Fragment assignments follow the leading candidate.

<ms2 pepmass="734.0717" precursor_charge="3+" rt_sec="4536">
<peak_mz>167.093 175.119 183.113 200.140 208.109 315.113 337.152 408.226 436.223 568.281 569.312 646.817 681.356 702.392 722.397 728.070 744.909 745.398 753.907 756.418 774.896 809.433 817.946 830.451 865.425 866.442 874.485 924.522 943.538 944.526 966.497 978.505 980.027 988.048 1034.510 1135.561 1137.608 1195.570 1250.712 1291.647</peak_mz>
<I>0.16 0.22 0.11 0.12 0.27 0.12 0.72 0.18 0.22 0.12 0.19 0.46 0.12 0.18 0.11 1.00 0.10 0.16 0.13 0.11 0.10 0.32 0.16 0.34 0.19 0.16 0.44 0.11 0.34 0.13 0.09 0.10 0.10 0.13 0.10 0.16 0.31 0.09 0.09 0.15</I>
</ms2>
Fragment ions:
175.12 y1
702.39 y6
830.45 y7
943.54 y8
1137.61 y9
569.31 y9^2
1250.71 y10
753.91 y12^2
817.95 y13^2
874.49 y14^2
988.05 y16^2
744.91 y12-18^2
745.40 y12-17^2
809.43 y13-17^2
208.11 b2-18
337.15 b3-17
436.22 b4-17
728.07 precursor-18^3
Interpretation: QPQVLQQQLH[Carbamidomethyl]LQQQASLR
Confidence: fairly confident
Modifications: carbamidomethylation on H10
Molecular formula: C94H158N32O29
Monoisotopic mass: 2199.1872 Da
Precursor error: +2.7 ppm
Bond coverage: 10 of 17
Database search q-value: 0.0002

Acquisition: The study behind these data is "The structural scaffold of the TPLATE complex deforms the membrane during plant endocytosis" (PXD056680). Sample species: Arabidopsis thaliana. The protease used was trypsin.